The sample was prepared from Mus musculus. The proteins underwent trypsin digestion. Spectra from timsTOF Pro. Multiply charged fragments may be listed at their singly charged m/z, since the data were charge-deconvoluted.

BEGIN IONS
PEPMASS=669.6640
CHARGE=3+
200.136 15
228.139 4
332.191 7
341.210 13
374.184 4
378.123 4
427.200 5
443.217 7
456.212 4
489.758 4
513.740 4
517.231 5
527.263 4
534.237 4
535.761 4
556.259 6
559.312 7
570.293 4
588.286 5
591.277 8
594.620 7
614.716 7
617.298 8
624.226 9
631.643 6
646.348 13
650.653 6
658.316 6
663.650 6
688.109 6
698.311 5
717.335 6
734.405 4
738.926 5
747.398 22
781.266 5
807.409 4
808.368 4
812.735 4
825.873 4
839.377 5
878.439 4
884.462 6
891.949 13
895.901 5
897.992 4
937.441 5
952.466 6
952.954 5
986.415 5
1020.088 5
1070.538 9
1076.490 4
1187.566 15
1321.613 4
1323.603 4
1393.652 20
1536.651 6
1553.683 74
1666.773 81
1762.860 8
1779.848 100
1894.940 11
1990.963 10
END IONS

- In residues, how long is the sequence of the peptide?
  17 residues in total.

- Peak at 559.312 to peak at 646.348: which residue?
  It works out to 87.036, which fits serine (S) (residue mass 87.032).

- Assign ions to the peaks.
  y_3 +GQK	332.19
y_5 +VQ	559.31
y_6 +S	646.35
y_7 +T	747.40
y_8 +H	884.46
y_9 +W	1070.54
y_9++	535.76
y_12 +AHD	1393.65
y_13 +C[Carbamidomethyl]	1553.68
y_14 +L	1666.77
y_14+++	556.26
y_15 +L	1779.85
b_3 +NLL	341.21
b_8	937.44
y_4-NH3	443.22
y_9-NH3++	527.26
y_13-NH3	1536.65
a_2	200.14
precursor-H2O+++	663.65

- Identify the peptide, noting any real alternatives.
  NLLLC[Carbamidomethyl]AHDWHTSVQGQK (prob. 99%)